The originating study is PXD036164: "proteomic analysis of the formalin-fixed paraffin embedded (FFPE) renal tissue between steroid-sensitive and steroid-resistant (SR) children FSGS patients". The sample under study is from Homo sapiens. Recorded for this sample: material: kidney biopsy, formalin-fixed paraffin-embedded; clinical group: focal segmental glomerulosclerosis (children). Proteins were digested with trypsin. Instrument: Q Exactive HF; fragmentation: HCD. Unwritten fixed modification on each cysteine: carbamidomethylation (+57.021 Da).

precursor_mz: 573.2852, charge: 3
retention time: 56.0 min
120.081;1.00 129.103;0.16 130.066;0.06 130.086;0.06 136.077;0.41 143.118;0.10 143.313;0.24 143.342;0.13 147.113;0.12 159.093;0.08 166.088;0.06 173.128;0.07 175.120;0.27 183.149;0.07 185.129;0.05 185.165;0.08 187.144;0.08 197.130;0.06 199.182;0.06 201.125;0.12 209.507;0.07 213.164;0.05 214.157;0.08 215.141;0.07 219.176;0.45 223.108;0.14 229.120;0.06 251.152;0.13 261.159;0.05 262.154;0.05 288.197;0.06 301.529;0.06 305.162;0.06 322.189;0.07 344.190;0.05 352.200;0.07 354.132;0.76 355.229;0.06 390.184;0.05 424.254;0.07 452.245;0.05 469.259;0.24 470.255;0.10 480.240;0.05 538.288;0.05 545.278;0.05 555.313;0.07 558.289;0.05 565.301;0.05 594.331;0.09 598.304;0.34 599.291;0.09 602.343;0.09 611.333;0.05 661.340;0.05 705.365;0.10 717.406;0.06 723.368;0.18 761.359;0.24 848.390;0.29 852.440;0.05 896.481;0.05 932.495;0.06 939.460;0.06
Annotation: y1 +R = 175.120, y2 +F = 322.189, y3 +F = 469.259, y4 +E = 598.304, y5 +Y = 761.359, y6 +S = 848.390, b2 +LH = 251.152, b3 +T = 352.200, b5 +LE = 594.331, b6 +E = 723.368, y2-NH3 = 305.162, b6-H2O = 705.365, b7-H2O = 852.440, b8-H2O = 939.460, internal-TL-CO = 187.144, internal-TL-H2O = 197.130, internal-TL = 215.141, imm. F = 120.081, imm. Y = 136.077
Shortlist:
* LHTLEEFSYEFFR (near certain, 99%)
Matched intensity: 46%
Bonds covered: 10 of 12
Protein's organism: Homo sapiens
Observed mass: 1716.834 Da
Order taken from the database: L1-H2, L4-E5